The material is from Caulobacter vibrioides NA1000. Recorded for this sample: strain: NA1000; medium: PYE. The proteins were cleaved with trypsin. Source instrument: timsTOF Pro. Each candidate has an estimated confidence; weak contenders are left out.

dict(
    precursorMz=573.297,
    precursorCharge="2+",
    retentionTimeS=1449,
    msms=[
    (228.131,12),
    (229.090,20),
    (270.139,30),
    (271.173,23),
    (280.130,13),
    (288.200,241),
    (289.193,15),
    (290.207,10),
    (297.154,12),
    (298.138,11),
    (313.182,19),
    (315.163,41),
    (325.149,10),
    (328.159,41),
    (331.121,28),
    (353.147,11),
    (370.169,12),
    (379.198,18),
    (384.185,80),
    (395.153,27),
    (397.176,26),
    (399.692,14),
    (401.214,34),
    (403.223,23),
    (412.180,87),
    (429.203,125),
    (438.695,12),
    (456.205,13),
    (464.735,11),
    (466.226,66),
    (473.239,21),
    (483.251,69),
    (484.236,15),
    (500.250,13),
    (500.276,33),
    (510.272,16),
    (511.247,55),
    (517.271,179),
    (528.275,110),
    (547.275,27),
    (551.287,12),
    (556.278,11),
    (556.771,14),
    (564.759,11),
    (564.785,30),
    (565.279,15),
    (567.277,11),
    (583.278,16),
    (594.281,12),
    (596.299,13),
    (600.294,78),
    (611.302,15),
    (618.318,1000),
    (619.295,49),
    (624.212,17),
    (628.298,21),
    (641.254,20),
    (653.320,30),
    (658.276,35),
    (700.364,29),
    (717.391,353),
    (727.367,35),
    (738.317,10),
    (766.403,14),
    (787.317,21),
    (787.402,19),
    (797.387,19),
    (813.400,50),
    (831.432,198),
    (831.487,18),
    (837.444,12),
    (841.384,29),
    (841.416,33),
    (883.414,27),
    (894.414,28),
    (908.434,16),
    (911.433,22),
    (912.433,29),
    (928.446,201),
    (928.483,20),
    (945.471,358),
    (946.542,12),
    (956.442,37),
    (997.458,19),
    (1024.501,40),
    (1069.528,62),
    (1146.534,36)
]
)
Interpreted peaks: 288.200 = y2+; 403.223 = y3+; 517.271 = y4+; 618.318 = y5+; 717.391 = y6+; 831.432 = y7+; 945.471 = y8+; 473.239 = y8++; 315.163 = b3+; 429.203 = b4+; 528.275 = b5+; 271.173 = y2-NH3+; 500.250 = y4-NH3+; 700.364 = y6-NH3+; 928.446 = y8-NH3+; 464.735 = y8-NH3++; 297.154 = b3-H2O+; 298.138 = b3-NH3+; 412.180 = b4-NH3+; 510.272 = b5-H2O+; 511.247 = b5-NH3+; 841.384 = b8-NH3+; 401.214 = a4+; 564.785 = precursor-NH3++; 229.090 = internal-NN; 328.159 = internal-NNV; 331.121 = internal-TND
Match: SLNNVTNDIR
Confidence in the match: 99%
Close rivals: nothing close
Mods: none; Formula: C46H80N16O18; Bonds covered: 7 of 9; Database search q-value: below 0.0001; From protein: TonB-dependent receptor (CCNA_03249, A0A0H3CBW4); Residues: 419-428; Measured neutral mass: 1144.579 Da